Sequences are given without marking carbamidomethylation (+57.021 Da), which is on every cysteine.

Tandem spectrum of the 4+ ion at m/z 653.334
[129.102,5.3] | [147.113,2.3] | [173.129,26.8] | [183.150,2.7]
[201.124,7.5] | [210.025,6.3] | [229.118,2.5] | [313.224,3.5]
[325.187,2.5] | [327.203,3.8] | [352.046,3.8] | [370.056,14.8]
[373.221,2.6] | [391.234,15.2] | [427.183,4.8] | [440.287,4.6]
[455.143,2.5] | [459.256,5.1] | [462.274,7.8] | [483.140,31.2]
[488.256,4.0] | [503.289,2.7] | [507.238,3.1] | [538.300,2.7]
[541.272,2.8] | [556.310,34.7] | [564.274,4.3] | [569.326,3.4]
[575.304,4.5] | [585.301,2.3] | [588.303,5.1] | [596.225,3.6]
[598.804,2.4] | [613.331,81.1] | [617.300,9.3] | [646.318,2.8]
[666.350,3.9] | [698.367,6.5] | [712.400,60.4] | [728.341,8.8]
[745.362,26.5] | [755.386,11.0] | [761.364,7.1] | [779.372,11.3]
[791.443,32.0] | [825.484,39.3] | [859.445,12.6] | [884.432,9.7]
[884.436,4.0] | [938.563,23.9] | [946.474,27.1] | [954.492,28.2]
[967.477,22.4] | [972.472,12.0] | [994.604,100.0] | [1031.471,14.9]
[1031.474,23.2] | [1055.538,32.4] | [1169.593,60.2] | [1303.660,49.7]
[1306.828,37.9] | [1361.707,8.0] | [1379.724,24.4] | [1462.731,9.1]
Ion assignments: y1 (147.113) | y3 (391.234) | y4 (462.274) | y7 (791.443) | y8 (954.492) | y9 (1055.538) | y10 (1169.593) | y10²⁺ (585.301) | y12 (1379.724) | b2 (201.124) | y1-H2O (129.102) | y3-H2O (373.221) | y12-H2O (1361.707) | y13-NH3²⁺ (755.386) | a2 (173.129) | internal-PLN (325.187) | internal-PTK (327.203) | internal-PTKL (440.287) | internal-PTKLE (569.326) | internal-PTKLEE (698.367)
Hits:
- TVPTKLEEGEM[+15.9949]PLNTYSNKAPFK (90%)
Modified residues: oxidation on M11; Elemental formula: C116H184N28O38S; Theoretical neutral mass: 2609.3047 Da; Intensity explained: 28%; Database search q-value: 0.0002; Observed mass: 2609.307 Da

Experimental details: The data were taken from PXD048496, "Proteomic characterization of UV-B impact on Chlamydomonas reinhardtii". The sample is from Chlamydomonas reinhardtii. Proteins were digested with trypsin. Instrument used: Q Exactive HF.